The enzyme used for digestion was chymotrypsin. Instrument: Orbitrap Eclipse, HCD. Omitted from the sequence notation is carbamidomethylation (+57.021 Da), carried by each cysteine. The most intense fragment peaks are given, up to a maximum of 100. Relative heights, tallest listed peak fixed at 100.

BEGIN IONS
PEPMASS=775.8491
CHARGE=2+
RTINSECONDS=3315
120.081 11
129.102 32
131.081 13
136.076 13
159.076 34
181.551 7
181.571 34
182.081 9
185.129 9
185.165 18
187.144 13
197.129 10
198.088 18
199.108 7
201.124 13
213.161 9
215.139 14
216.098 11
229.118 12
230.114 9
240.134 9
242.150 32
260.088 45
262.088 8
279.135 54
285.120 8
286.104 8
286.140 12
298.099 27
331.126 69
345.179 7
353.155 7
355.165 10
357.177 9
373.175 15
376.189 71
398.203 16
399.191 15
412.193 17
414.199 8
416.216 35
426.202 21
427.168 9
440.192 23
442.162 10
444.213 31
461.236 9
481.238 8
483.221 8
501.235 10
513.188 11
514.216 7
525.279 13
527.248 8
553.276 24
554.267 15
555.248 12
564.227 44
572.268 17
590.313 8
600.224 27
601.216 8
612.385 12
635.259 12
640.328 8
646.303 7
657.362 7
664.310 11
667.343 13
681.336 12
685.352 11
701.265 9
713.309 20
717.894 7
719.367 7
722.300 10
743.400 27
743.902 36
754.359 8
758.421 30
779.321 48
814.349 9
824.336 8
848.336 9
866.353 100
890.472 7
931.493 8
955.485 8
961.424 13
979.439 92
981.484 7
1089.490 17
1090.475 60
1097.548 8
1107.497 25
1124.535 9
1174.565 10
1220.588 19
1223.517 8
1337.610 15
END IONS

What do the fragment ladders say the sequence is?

Neutral precursor mass: 1549.684 Da, from m/z 775.8491 at charge 2+.

y series, read from the C-terminus, beginning at water plus a proton (19.018):
y? 427.168: +408.150 = an unassigned stretch
y? 564.227: +137.059 = H
y? 635.259: +71.032 = A
y? 722.300: +87.041 = S
y? 779.321: +57.021 = G
y? 866.353: +87.032 = S
y? 979.439: +113.086 = L/I
y? 1107.497: +128.058 = Q
y? 1220.588: +113.091 = L/I
Delta (MH+ - last y): 330.10 = an unassigned stretch

Reading the b ions from the N-terminus, with a proton (1.007) as the start:
b2 159.076: +158.069 = tentatively A + S, or G + T, order unknown
b3 216.098: +57.022 = G
b4 331.126: +115.028 = D
b5 444.213: +113.087 = L/I
b6 572.268: +128.055 = Q
b7 685.352: +113.084 = L/I
b? 1124.535: +439.183 = an unassigned stretch
From: last b ion; to: whole peptide (MH+ - H2O); difference: 408.15 = an unassigned stretch

So far the sequence reads [158.069]GDLQLSGSAH[408.150], with masses in place of the unread parts. Leu and Ile weigh the same, so both are written L.

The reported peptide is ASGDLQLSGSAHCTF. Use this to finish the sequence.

158.069 Da is AS, whose residues add up to 158.069.
408.150 Da is C(cam)TF, whose residues add up to 408.147.
Total: 1549.683 Da calculated, 1549.684 Da from the precursor.

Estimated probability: 0.99
Peak identities: y3+ (427.168), y4+ (564.227), y5+ (635.259), y6+ (722.300), y7+ (779.321), y8+ (866.353), y9+ (979.439), y10+ (1107.497), y11+ (1220.588), b2+ (159.076), b3+ (216.098), b4+ (331.126), b5+ (444.213), b6+ (572.268), b7+ (685.352), b12+ (1124.535), y8-H2O+ (848.336), y9-H2O+ (961.424), y10-H2O+ (1089.490), y10-NH3+ (1090.475), b3-H2O+ (198.088), b5-H2O+ (426.202), b6-H2O+ (554.267), b6-NH3+ (555.248), b7-H2O+ (667.343), a2+ (131.081), a5+ (416.216), a7+ (657.362), int. LS (201.124), int. DL (229.118), int. LQ (242.150), int. SGD (260.088), int. CT (262.088), int. GDL (286.140), int. HC (298.099), int. LSGS (345.179), int. DLQ (357.177), int. SGDL (373.175), int. GDLQ (414.199), Imm-F (120.081)